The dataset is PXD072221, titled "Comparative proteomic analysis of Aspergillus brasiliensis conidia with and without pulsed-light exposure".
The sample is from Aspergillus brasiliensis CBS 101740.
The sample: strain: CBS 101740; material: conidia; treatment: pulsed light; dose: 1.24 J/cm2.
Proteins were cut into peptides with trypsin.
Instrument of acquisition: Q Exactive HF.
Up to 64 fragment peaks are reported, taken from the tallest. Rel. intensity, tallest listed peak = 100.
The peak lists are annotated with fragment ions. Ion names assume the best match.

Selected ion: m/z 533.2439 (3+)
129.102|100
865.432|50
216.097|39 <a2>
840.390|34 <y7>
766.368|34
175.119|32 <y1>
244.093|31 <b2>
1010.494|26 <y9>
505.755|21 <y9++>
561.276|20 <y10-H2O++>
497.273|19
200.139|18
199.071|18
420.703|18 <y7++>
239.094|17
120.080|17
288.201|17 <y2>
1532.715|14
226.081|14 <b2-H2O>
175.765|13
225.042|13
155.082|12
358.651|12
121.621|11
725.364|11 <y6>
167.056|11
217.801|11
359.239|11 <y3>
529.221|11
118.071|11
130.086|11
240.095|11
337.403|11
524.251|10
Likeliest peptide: NETNEGLDDNHALR (99%)
Formula: C63H100N22O27
Monoisotopic mass: 1596.7128 Da
Matched intensity: 39%
Species: Aspergillus brasiliensis
Measured neutral mass: 1596.710 Da